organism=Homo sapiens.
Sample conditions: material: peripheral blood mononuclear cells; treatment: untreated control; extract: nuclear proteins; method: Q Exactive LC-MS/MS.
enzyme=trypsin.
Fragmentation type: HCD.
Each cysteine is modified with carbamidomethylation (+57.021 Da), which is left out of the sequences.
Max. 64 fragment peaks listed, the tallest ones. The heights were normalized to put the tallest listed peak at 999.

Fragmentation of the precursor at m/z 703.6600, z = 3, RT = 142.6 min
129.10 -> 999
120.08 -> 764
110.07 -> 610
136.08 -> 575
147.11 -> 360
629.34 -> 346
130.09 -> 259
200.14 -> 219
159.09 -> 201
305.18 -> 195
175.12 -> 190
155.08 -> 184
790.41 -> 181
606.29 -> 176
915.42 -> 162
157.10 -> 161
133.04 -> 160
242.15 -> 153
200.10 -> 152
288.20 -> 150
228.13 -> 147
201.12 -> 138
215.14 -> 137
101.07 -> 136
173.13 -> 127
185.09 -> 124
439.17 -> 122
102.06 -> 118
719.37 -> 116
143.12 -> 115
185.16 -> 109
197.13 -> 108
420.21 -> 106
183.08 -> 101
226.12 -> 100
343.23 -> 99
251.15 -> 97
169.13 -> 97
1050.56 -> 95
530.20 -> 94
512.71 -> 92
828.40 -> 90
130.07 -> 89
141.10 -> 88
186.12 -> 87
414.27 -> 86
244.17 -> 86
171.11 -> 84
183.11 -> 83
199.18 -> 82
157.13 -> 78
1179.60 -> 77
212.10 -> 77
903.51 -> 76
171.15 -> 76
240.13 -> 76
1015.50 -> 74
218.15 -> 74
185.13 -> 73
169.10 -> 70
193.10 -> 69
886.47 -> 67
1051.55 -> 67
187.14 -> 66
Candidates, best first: {"(-17.03)-QAPSSDSHHEFLALWDSAK": 0.99}
Calculated mass: 2107.9599 Da; Mass error: -0.8 ppm; Explained intensity: 53%; Residues whose order the peaks leave open: Q1-A2, D6-H9, F11-L12
What each peak is: {"147.11": "y1", "218.15": "y2", "305.18": "y3", "420.21": "y4", "606.29": "y5", "719.37": "y6", "790.41": "y7", "1050.56": "y9", "1179.60": "y10", "828.40": "y14^2", "915.42": "y16^2", "183.08": "b2", "530.20": "b10^2", "129.10": "y1-H2O", "130.09": "y1-NH3", "200.14": "y2-H2O", "201.12": "y2-NH3", "886.47": "y8-NH3", "155.08": "a2", "101.07": "immonium Q", "102.06": "immonium E", "110.07": "immonium H", "120.08": "immonium F", "159.09": "immonium W"}